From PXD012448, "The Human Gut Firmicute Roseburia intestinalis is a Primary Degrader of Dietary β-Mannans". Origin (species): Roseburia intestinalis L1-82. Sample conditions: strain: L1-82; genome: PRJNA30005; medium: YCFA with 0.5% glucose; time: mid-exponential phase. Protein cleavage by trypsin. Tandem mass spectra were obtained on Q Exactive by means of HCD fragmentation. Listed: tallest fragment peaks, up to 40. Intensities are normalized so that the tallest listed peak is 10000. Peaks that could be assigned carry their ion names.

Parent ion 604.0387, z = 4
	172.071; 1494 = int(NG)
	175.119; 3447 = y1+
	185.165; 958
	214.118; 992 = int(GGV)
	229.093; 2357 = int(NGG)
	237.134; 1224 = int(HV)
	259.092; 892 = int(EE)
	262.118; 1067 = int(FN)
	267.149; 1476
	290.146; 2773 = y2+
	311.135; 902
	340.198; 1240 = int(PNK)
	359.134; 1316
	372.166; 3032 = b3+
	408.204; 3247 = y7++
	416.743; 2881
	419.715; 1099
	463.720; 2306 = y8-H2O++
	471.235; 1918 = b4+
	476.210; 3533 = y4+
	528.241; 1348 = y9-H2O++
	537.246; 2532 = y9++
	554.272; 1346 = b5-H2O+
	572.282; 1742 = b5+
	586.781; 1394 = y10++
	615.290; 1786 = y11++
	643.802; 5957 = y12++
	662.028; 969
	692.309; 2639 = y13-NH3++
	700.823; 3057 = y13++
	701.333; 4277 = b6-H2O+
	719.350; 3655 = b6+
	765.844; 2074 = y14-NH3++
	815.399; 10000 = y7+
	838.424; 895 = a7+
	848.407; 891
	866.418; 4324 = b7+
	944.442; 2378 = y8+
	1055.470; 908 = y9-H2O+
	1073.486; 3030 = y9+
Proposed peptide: YAHVTFFFNGGVEEPNKGEDR 99%
Modifications: none; Mass error: +5.1 ppm; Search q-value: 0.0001; Source protein: 2,3-bisphosphoglycerate-independent phosphoglycerate mutase (gpmI, C7GDM9); Residues: 335-355; Observed mass: 2412.126 Da; Residues the ladder does not order: Y1-H3, P15-K17, G18-E19